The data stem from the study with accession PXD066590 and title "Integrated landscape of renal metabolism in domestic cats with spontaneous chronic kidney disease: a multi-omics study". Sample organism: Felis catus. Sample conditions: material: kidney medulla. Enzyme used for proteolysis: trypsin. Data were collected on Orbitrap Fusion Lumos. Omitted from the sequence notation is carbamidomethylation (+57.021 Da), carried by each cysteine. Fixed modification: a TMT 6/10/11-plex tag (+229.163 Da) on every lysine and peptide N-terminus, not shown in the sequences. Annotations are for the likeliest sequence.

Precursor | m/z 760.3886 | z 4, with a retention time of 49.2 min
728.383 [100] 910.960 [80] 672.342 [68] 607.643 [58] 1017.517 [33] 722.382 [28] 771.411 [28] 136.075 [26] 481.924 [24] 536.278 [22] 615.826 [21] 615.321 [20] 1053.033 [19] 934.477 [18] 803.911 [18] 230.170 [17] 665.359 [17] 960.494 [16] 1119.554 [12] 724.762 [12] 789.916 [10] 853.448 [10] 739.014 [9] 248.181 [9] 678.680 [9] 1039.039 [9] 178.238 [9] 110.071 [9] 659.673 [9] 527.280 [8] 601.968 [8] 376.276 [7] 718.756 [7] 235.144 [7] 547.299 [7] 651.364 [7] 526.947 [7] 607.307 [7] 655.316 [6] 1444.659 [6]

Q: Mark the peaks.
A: 615.321 y5, 672.342 y6, 771.411 y7, 934.477 y8, 1119.554 y11, 547.299 b7++, 615.826 b8++, 665.359 b9++, 722.382 b10++, 481.924 b10+++, 803.911 b11++, 536.278 b11+++, 853.448 b12++, 910.960 b13++, 607.643 b13+++, 960.494 b14++, 659.673 b15+++, 1017.517 b16++, 678.680 b16+++, 1053.033 b17++, 655.316 y6-NH3, 607.307 b8-NH3++, 110.071 Imm-H, 136.075 Imm-Y, 230.170 cleaved tag

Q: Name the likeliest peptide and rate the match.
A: TYTVRNEHVNYVDVGGAYVGPTQNR
Est. probability: 99%

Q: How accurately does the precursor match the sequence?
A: +1.4 ppm, based on a calculated m/z of 760.3875.

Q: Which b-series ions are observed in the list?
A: b7, b8, b9, b10, b11, b12, b13, b14, b15, b16 and b17.

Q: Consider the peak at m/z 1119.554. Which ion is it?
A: That's y11 at m/z 1119.554, in other words the last 11 residues (GGAYVGPTQNR), charge 1+.